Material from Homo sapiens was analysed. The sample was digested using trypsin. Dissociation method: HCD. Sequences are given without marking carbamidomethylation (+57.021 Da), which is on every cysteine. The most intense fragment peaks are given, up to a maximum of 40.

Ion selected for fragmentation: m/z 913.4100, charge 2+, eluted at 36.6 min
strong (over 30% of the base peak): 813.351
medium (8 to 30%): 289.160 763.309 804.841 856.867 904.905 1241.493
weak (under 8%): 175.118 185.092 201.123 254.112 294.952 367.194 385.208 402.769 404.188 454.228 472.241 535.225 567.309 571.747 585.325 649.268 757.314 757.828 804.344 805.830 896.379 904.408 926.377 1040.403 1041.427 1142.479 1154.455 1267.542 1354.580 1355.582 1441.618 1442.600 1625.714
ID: ISPSSLSNNYNNMN(deam)NR (95%)
PTMs: deamidation on N14; Precursor mass error: -0.3 ppm; Bond coverage: 14 of 15; Source protein: Ubiquitin carboxyl-terminal hydrolase 15 (USP15, Q9Y4E8); Location: 241-256; Neutral mass: 1824.805 Da; Order not shown by the fragments: P3-S4
Peak identities: 175.12 [y1]; 289.16 [y2]; 404.19 [y3]; 535.23 [y4]; 649.27 [y5]; 763.31 [y6]; 926.38 [y7]; 1040.40 [y8]; 1154.46 [y9]; 1241.49 [y10]; 1354.58 [y11]; 1441.62 [y12]; 1625.71 [y14]; 813.35 [y14++]; 856.87 [y15++]; 201.12 [b2]; 385.21 [b4]; 472.24 [b5]; 585.33 [b6]; 804.34 [y14-H2O++]; 804.84 [y14-NH3++]; 367.19 [b4-H2O]; 454.23 [b5-H2O]; 567.31 [b6-H2O]; 904.41 [prec-H2O++]; 904.91 [prec-NH3++]; 185.09 [int(SP)]